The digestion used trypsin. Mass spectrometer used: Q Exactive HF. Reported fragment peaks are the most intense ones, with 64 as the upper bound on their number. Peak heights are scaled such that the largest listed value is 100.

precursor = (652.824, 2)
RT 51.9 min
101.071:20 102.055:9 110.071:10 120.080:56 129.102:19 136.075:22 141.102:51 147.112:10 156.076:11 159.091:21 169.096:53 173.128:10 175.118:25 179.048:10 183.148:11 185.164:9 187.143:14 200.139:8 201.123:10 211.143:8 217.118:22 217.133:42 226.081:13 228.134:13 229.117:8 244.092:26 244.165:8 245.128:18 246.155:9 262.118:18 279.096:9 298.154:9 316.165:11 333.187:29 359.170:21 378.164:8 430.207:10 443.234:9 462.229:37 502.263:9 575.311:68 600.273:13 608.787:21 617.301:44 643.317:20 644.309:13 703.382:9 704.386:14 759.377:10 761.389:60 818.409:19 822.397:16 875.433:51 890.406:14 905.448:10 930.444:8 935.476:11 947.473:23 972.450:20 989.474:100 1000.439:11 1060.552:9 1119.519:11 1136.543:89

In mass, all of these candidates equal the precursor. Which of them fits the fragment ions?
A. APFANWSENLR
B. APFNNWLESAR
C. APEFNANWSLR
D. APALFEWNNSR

It is B, APFNNWLESAR. Totals of matched b and y ions: 6 for A, 14 for B, 4 for C and 4 for D.

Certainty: firm
Assignments:
102.06 → imm E
120.08 → imm F
141.10 → a2+
159.09 → imm W
169.10 → b2+
175.12 → y1+
217.13 → internal PF-CO
245.13 → internal PF
246.16 → y2+
262.12 → internal FN
298.15 → b3-H2O+
316.17 → b3+
333.19 → y3+
359.17 → internal PFN
430.21 → b4+
462.23 → y4+
575.31 → y5+
608.79 → y10-NH3++
617.30 → y10++
644.31 → prec-NH3++
761.39 → y6+
875.43 → y7+
972.45 → b8+
989.47 → y8+
1119.52 → y9-NH3+
1136.54 → y9+